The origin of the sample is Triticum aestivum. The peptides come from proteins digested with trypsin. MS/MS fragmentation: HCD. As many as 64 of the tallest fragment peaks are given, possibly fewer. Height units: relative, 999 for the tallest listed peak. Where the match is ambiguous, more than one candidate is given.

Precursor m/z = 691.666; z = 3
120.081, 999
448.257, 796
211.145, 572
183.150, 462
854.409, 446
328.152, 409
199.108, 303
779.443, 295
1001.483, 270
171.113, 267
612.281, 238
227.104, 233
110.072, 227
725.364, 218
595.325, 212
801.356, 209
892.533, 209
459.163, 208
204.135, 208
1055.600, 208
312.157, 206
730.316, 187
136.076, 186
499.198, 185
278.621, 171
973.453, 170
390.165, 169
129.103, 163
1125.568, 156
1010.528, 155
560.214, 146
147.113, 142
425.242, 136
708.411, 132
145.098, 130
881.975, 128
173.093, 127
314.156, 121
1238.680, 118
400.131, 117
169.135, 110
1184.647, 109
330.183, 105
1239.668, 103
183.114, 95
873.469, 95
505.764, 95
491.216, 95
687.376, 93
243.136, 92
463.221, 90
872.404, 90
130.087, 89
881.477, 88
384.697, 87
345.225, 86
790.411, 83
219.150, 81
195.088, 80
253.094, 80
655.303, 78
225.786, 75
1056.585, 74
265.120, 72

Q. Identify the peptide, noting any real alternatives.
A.
- DHM[+15.9949]VLLEFVTAAGITHGMD - 99%

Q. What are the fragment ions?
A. {"110.072": "immonium H", "120.081": "immonium F", "253.094": "b2", "328.152": "y6-18^2", "400.131": "b3", "459.163": "y4", "499.198": "b4", "560.214": "y5", "612.281": "b5", "725.364": "b6", "730.316": "y7", "790.411": "b7-64", "801.356": "y8", "854.409": "b7", "872.404": "y9", "973.453": "y10", "1001.483": "b8"}

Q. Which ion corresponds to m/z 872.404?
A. m/z 872.404 corresponds to y9, i.e. the last 9 residues (AAGITHGMD), charge 1+.

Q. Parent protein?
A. Green fluorescent protein (GFP, P42212, Aequorea victoria), residues 216 to 234.

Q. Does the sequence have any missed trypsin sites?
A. There are none.